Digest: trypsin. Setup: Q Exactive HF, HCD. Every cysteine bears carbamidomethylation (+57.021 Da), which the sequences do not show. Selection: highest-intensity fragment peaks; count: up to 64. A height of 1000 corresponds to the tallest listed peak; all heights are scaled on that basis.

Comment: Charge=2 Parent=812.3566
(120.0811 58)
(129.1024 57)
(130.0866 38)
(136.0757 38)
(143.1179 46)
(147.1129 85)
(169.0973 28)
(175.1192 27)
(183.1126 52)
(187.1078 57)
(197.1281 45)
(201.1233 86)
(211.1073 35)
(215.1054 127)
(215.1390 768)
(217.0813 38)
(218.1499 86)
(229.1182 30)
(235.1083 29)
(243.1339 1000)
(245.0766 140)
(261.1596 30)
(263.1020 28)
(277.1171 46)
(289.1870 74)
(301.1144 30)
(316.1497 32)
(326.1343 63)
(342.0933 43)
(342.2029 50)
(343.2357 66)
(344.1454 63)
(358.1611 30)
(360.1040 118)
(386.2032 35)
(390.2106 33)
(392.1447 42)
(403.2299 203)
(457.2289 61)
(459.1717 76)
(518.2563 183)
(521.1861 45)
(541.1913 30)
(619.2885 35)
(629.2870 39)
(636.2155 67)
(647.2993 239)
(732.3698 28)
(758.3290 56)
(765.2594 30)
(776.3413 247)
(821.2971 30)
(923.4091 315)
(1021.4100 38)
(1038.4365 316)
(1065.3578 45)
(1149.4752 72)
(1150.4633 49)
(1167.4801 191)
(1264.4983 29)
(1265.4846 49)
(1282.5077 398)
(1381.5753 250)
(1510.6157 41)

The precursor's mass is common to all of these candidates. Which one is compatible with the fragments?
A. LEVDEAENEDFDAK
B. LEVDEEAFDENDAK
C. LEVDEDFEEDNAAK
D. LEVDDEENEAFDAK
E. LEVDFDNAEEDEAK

C

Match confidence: near certain
Assigned peaks: {"120.08": "imm F", "129.10": "y1-H2O", "130.09": "y1-NH3", "147.11": "y1", "201.12": "y2-NH3", "211.11": "internal EV-H2O", "215.14": "a2", "217.08": "internal DE-CO", "218.15": "y2", "229.12": "internal EV", "235.11": "internal DF-CO", "243.13": "b2", "245.08": "internal DE", "263.10": "internal DF", "277.12": "internal FE", "289.19": "y3", "301.11": "internal DNA", "326.13": "internal EVD-H2O", "342.09": "internal DED-H2O", "342.20": "b3", "344.15": "internal EVD", "360.10": "internal DED", "386.20": "y4-NH3", "392.14": "internal EDF", "403.23": "y4", "457.23": "b4", "459.17": "internal VDED", "518.26": "y5", "521.19": "internal EDFE", "629.29": "y6-H2O", "647.30": "y6", "758.33": "y7-H2O", "776.34": "y7", "923.41": "y8", "1021.41": "y9-NH3", "1038.44": "y9", "1149.48": "y10-H2O", "1150.46": "y10-NH3", "1167.48": "y10", "1264.50": "y11-H2O", "1265.48": "y11-NH3", "1282.51": "y11", "1381.58": "y12", "1510.62": "y13"}